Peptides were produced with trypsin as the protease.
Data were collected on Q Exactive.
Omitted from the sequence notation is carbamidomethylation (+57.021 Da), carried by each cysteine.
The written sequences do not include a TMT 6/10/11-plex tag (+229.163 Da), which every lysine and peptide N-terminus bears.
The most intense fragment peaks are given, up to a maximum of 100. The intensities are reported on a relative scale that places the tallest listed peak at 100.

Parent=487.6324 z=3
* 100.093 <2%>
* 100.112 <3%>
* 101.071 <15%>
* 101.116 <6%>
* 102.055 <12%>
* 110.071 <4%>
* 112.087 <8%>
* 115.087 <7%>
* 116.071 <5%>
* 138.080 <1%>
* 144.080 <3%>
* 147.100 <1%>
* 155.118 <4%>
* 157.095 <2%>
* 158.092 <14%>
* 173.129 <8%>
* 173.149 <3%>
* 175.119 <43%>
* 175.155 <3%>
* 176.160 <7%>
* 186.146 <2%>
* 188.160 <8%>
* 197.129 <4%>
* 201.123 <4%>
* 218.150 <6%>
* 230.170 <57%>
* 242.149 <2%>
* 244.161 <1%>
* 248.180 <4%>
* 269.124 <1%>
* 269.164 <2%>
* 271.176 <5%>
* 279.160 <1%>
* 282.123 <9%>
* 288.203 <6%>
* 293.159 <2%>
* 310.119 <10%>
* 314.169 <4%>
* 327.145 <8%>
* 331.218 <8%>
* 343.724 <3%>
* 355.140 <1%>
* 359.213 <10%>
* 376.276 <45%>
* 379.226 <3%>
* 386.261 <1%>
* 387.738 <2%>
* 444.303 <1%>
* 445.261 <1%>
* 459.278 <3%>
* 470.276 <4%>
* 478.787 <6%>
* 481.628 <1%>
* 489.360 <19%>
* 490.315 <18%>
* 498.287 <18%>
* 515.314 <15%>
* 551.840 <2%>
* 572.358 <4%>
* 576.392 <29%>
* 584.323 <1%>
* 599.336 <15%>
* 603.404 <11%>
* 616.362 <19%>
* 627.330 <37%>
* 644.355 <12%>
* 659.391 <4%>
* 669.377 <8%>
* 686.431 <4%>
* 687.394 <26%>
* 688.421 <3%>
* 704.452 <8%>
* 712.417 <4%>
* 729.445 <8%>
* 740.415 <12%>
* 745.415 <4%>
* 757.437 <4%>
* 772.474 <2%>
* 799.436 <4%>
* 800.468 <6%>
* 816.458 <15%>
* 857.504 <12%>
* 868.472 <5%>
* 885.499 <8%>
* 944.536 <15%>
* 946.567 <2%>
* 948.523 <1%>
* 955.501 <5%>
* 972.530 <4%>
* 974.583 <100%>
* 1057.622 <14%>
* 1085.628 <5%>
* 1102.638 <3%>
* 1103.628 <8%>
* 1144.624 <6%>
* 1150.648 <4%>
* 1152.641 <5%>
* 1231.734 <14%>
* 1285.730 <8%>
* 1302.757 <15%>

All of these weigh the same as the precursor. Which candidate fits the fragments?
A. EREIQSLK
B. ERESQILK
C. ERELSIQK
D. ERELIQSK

A, sequence EREIQSLK.

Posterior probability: 99%
Interpreted peaks: cleaved tag = 230.170, y(1) = 376.276, b(3)-17 = 627.330, y(3) = 576.392, y(2) = 489.360, a(3) = 616.362, b(2)-17 = 498.287, b(2) = 515.314, a(6) = 944.536, Q immonium = 101.071, a(7) = 1057.622, b(3) = 644.355, b(4)-17 = 740.415, a(5) = 857.504, E immonium = 102.055, b(1) = 359.213, b(5) = 885.499, y(4) = 704.452, a(4) = 729.445, R-17 immonium = 112.087, a(1) = 331.218, b(6)-17 = 955.501, b(5)-17 = 868.472, b(7) = 1085.628, b(6) = 972.530, b(4) = 757.437, y(4)-18 = 686.431, b(3)-17(2+) = 314.169, y(4)-18(2+) = 343.724, b(4)(2+) = 379.226, y(7)(2+) = 551.840, y(6) = 946.567, p-18(3+) = 481.628